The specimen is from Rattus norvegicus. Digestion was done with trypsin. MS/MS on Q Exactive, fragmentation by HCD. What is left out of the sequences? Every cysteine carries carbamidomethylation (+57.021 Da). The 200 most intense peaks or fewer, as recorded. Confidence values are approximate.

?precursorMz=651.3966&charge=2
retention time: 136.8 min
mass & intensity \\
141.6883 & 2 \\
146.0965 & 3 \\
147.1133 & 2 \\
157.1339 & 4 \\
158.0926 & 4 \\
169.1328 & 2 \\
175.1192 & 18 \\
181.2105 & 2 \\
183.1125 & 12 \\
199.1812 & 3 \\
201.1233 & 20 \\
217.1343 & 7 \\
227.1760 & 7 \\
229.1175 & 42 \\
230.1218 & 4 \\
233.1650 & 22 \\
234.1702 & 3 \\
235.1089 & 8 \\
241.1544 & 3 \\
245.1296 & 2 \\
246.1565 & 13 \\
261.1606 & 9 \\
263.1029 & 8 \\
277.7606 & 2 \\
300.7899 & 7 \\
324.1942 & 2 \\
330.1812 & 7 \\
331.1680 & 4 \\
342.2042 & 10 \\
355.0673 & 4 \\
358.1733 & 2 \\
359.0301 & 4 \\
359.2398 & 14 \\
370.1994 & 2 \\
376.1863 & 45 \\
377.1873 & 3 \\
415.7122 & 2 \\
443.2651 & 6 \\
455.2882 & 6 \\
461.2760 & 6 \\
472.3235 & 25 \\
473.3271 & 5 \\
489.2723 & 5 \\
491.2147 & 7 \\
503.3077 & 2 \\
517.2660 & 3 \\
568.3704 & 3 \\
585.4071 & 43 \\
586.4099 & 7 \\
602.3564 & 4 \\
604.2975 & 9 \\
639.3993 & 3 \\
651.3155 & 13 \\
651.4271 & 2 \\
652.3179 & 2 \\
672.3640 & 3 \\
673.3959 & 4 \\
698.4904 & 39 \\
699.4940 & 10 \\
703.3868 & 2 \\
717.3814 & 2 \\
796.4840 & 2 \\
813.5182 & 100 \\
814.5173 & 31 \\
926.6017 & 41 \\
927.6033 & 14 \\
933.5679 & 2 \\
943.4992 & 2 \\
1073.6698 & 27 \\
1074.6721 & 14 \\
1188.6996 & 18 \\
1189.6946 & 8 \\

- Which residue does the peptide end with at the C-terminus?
  Arginine, R.

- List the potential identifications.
  LDFLDILLLAR
Est. probability: 99%

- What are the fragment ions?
  158.0926 (y1-NH3) | 175.1192 (y1) | 199.1812 (int(IL-CO)) | 201.1233 (a2) | 227.1760 (int(IL)) | 229.1175 (b2) | 230.1218 (b2+i) | 233.1650 (int(FL-CO)) | 234.1702 (int(FL-CO)+i) | 235.1089 (int(DF-CO)) | 246.1565 (y2) | 261.1606 (int(FL)) | 263.1029 (int(DF)) | 342.2042 (int(LDI)) | 358.1733 (b3-H2O) | 359.2398 (y3) | 376.1863 (b3) | 377.1873 (b3+i) | 455.2882 (y8-NH3²⁺) | 461.2760 (a4) | 472.3235 (y4) | 473.3271 (y4+i) | 489.2723 (b4) | 491.2147 (int(DFLD)) | 585.4071 (y5) | 586.4099 (y5+i) | 604.2975 (b5) | 698.4904 (y6) | 699.4940 (y6+i) | 717.3814 (b6) | 813.5182 (y7) | 814.5173 (y7+i) | 926.6017 (y8) | 927.6033 (y8+i) | 1073.6698 (y9) | 1074.6721 (y9+i) | 1188.6996 (y10) | 1189.6946 (y10+i)

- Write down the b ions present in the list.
  b2, b3, b4, b5 and b6.